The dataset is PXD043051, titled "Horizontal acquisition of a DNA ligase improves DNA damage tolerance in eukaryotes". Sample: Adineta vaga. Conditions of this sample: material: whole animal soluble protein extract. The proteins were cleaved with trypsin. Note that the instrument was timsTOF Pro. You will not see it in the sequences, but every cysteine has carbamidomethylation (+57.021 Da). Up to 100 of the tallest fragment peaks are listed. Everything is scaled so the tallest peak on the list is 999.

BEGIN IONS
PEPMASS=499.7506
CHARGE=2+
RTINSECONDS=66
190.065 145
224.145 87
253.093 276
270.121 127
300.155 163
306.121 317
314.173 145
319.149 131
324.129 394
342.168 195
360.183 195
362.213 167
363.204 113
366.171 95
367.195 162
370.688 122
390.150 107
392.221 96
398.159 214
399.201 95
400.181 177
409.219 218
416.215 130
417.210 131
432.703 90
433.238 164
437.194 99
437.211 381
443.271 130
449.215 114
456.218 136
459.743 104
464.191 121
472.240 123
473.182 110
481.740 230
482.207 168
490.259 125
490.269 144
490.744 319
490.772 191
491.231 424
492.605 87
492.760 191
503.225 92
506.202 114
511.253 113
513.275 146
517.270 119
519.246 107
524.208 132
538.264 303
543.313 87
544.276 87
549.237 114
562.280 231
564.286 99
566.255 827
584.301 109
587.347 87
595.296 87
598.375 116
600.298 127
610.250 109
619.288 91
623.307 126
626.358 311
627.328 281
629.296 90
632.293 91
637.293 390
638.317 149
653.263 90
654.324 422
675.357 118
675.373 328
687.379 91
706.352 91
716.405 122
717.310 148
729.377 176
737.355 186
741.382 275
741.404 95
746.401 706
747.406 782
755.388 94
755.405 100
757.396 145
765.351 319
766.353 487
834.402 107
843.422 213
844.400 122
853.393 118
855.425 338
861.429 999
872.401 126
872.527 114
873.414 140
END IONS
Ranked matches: {"HDAIEAQSK": 0.99}
Modified residues: none | Bond coverage: 7 of 8 | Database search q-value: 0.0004 | Observed mass: 997.487 Da | Order taken from the database: S8-K9
Labelled peaks: 253.093 is b2; 300.155 is internal-DAI; 306.121 is b3-H2O; 319.149 is b6++; 324.129 is b3; 409.219 is a4; 416.215 is y4-NH3; 433.238 is y4; 437.211 is b4; 490.744 is precursor-H2O++; 491.231 is precursor-NH3++; 544.276 is y5-H2O; 562.280 is y5; 566.255 is b5; 637.293 is b6; 729.377 is y7-NH3; 737.355 is a7; 746.401 is y7; 765.351 is b7; 843.422 is y8-H2O; 844.400 is y8-NH3; 861.429 is y8